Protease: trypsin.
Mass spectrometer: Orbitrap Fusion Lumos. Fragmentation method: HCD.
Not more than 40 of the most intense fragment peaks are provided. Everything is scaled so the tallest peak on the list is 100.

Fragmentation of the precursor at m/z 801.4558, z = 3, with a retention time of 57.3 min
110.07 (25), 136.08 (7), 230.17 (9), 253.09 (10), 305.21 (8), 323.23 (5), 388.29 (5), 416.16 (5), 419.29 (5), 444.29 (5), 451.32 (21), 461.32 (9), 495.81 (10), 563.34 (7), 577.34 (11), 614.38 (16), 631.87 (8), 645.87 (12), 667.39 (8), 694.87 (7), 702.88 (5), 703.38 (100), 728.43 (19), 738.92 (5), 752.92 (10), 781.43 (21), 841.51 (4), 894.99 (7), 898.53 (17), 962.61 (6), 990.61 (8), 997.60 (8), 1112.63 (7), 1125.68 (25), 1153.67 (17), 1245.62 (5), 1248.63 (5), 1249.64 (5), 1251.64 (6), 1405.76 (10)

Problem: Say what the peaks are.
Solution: 451.32 [y1 +K(tmtpro)], 614.38 [y2 +Y], 728.43 [y3 +N], 841.51 [y4 +L], 898.53 [y5 +G], 997.60 [y6 +V], 1112.63 [y7 +D], 461.32 [b1 +(tmtpro)-R], 990.61 [b6], 495.81 [b6^2+], 1153.67 [b7 +Y], 577.34 [b7^2+], 645.87 [b8^2+ +H], 1405.76 [b9 +D], 703.38 [b9^2+], 752.92 [b10^2+ +V], 781.43 [b11^2+ +G], 894.99 [b13^2+ +LN], 694.87 [b9-17^2+], 962.61 [a6], 1125.68 [a7], 253.09 [int(HD)], 416.16 [int(YHD)], 110.07 [H immonium], 136.08 [Y immonium], 305.21 [whole tag]

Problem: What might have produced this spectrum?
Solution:
  (tmtpro)-RPAIFTYHDVGLNYK(tmtpro) (99%)

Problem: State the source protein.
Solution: Protein NDRG2 (Ndrg2, Q9QYG0), residues 62 to 76 (shared; other genes: 1).

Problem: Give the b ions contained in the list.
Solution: b1, b6, b7, b8, b9, b10, b11 and b13.